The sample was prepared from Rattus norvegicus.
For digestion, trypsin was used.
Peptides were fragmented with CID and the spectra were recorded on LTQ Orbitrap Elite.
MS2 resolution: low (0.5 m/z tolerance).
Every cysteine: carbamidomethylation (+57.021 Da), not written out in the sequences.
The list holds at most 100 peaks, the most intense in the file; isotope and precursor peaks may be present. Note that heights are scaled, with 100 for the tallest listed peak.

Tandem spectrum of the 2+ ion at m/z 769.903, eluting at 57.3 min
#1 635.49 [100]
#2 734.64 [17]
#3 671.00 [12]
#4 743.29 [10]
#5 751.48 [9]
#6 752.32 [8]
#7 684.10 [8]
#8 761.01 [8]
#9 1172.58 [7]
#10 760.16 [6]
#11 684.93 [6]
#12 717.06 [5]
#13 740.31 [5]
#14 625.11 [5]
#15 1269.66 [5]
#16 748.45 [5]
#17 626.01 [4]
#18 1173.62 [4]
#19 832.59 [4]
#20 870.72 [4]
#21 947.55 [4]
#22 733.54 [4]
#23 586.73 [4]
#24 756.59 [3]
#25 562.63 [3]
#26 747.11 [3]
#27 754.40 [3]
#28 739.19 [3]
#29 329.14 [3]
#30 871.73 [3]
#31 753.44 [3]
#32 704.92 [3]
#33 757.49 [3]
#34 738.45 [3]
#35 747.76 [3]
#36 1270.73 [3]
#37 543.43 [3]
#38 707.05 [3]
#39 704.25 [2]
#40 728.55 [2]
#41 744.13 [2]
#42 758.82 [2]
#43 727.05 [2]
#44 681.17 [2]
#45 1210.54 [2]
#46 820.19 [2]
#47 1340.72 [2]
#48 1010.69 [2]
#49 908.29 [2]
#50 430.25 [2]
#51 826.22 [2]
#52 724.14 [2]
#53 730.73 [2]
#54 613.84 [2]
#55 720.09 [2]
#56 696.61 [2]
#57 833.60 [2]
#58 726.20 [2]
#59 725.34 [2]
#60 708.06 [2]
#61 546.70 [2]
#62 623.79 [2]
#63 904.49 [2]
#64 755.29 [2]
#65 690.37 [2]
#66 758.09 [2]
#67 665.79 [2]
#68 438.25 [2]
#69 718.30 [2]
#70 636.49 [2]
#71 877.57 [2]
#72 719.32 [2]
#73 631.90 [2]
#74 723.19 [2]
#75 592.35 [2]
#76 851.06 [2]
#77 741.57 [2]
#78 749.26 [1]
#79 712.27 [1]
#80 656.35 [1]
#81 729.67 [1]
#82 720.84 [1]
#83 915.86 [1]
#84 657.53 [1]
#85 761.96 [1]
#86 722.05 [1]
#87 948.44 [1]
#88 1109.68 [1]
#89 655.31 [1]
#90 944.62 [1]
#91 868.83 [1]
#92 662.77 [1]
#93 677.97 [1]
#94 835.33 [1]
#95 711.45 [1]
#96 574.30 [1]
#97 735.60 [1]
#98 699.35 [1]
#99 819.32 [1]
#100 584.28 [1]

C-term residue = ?
R = arginine.

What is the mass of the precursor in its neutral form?
With 1.00728 as the proton mass, (m/z − 1.00728) × 2 = 1537.791 Da.

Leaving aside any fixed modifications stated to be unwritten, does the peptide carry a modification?
No, nothing to report.

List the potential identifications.
- TPAPPGADAAFLTPGR	0.99

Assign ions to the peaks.
329.14 y3; 543.43 y5; 635.49 y13++; 671.00 y14++; 743.29 y7-H2O; 744.13 y7-H2O iso1; 761.01 parent-H2O++; 832.59 y8; 833.60 y8 iso1; 947.55 y9; 948.44 y9 iso1; 1172.58 y12; 1173.62 y12 iso1; 1210.54 b13; 1269.66 y13; 1270.73 y13 iso1; 1340.72 y14